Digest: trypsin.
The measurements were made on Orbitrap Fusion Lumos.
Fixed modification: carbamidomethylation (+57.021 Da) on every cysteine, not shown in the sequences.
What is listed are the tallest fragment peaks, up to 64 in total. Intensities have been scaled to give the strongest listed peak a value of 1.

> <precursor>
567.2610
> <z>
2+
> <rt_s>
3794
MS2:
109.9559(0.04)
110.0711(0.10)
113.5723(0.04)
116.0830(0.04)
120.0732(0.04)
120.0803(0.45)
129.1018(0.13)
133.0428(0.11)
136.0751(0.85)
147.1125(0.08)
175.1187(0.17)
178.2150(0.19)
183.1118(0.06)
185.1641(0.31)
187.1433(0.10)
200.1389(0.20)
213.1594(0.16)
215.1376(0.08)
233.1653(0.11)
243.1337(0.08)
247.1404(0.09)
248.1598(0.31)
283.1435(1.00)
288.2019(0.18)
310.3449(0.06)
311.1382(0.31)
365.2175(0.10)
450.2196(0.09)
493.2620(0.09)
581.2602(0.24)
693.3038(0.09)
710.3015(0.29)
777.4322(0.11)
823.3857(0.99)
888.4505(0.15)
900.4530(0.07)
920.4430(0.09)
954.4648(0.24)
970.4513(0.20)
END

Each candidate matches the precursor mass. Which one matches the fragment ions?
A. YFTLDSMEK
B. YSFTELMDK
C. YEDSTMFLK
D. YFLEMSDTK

D. Matched b and y ion counts: 4 for A, 2 for B, 2 for C and 8 for D.

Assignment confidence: high, 99%
Peak annotations: a2+ at 283.14, y7+ at 823.39, immonium Y at 136.08, immonium F at 120.08, b2+ at 311.14, y2+ at 248.16, y6+ at 710.30, y5+ at 581.26, y8+ at 970.45, y1-H2O+ at 129.10, y4+ at 450.22, y1+ at 147.11, internal LE-CO at 215.14, internal LE at 243.13